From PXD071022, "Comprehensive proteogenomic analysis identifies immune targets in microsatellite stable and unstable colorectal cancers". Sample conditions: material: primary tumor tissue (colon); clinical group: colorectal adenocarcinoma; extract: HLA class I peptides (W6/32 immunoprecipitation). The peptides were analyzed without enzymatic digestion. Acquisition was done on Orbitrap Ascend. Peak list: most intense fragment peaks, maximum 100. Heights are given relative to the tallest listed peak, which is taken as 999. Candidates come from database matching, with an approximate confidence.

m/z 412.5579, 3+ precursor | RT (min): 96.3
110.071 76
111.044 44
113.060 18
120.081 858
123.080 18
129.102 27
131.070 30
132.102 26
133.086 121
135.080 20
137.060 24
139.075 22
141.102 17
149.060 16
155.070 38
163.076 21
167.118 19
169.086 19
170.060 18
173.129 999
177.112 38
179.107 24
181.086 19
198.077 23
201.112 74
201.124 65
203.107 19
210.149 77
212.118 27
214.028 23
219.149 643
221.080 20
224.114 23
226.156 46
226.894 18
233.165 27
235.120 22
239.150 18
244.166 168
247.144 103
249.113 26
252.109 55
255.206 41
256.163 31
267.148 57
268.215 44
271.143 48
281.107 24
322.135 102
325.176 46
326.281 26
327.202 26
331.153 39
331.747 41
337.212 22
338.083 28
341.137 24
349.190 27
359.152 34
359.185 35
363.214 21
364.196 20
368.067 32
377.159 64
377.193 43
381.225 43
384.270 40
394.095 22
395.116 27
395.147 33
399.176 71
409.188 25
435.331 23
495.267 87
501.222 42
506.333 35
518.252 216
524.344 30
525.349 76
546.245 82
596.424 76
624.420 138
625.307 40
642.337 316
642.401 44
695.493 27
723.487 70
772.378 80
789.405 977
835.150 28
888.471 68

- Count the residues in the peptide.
  It has 10 residues.

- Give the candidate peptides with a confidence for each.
  SLFVFFNHPK (0.99)

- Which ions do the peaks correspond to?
  244.166 -> y2, 381.225 -> y3, 495.267 -> y4, 642.337 -> y5, 789.405 -> y6, 888.471 -> y7, 201.124 -> b2, 129.102 -> y1-18, 226.156 -> y2-18, 363.214 -> y3-18, 364.196 -> y3-17, 625.307 -> y5-17, 772.378 -> y6-17, 173.129 -> a2, 219.149 -> int(FV-28), 224.114 -> int(NH-28), 235.120 -> int(HP), 247.144 -> int(FV), 252.109 -> int(NH), 399.176 -> int(FNH), 409.188 -> int(FFN), 546.245 -> int(FFNH), 110.071 -> Imm-H, 120.081 -> Imm-F

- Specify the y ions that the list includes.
  y2, y3, y4, y5, y6 and y7.

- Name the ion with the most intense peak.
  Peak m/z 173.129 -> a2: the first 2 residues (SL), charge 1+, minus CO.

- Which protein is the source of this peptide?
  Eukaryotic translation initiation factor 3 subunit E (EIF3E, P60228), residues 218 to 227.

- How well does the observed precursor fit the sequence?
  +1.6 ppm, based on a calculated m/z of 412.5572.